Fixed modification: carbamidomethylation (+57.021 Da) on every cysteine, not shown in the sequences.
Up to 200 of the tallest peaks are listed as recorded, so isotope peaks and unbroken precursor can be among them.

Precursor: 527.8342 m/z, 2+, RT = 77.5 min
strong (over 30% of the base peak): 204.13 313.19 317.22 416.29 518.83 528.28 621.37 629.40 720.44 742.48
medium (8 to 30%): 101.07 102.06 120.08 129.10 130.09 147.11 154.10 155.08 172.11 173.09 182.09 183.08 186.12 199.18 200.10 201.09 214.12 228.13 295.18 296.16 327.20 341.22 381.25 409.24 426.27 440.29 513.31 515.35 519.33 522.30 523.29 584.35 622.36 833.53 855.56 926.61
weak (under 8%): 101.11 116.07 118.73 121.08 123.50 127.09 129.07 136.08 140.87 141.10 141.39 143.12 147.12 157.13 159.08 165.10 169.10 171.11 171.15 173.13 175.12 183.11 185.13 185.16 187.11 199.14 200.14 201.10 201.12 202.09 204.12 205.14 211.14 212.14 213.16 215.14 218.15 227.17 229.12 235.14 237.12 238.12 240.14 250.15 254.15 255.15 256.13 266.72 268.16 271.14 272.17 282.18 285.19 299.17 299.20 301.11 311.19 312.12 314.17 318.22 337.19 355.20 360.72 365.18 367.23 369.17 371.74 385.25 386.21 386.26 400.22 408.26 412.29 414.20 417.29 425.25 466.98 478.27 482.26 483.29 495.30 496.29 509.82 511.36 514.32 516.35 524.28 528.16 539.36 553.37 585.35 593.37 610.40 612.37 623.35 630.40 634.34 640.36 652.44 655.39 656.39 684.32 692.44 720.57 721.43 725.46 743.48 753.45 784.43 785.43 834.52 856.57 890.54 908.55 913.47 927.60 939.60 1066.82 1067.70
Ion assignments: 101.07 (a1); 101.11 (immonium K); 129.10 (y1-H2O); 130.09 (y1-NH3); 143.12 (internal IG-CO); 147.11 (y1); 157.13 (internal AL-CO); 171.11 (internal IG); 171.15 (internal VV-CO); 172.11 (a2); 182.09 (b2-H2O); 183.08 (b2-NH3); 185.13 (internal AL); 185.16 (internal VI-CO); 186.12 (y2-H2O); 187.11 (y2-NH3); 199.14 (internal VV); 199.18 (internal LL-CO); 200.10 (b2); 200.14 (internal LN-CO); 201.10 (b2 isotope); 204.13 (y2); 205.14 (y2 isotope); 213.16 (internal VI); 214.12 (internal NV); 227.17 (internal LL); 228.13 (internal LN); 285.19 (a3); 295.18 (b3-H2O); 296.16 (b3-NH3); 299.20 (y3-H2O); 313.19 (b3); 317.22 (y3); 318.22 (y3 isotope); 327.20 (internal LNV); 341.22 (internal LLN); 371.74 (y7 2+); 408.26 (b4-H2O); 409.24 (b4-NH3); 416.29 (y4); 417.29 (y4 isotope); 426.27 (b4); 440.29 (internal LLNV); 515.35 (y5); 516.35 (y5 isotope); 518.83 (precursor-H2O 2+); 519.33 (precursor-H2O 2+ isotope); 522.30 (b5-H2O); 523.29 (b5-NH3); 612.37 (y6-NH3); 621.37 (b6-H2O); 622.36 (b6-NH3); 623.35 (b6-NH3 isotope); 629.40 (y6); 630.40 (y6 isotope); 720.44 (b7-H2O); 725.46 (y7-NH3); 742.48 (y7); 743.48 (y7 isotope); 833.53 (b8-H2O); 855.56 (y8); 856.57 (y8 isotope); 890.54 (b9-H2O); 908.55 (b9); 926.61 (y9); 927.60 (y9 isotope)
Likeliest peptide: QALLNVVIGK (very strong)
PTMs: none
Molecular formula: C48H87N13O13
Theoretical neutral mass: 1053.6546 Da
Precursor error: -0.7 ppm
Share of listed intensity explained: 71%
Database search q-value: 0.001

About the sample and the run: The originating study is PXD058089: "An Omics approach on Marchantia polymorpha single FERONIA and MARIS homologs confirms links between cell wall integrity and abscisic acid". Sample: Marchantia polymorpha. Sample conditions: run type: fraction series; material: thallus with rhizoids; pooled conditions: Tak-1, Tak-2, Mpfer-1, Mpmri-1; extract: strong cation exchange fractionation; fraction: SCX fraction 5. Proteolysis: trypsin. Acquired on Q Exactive Plus with HCD.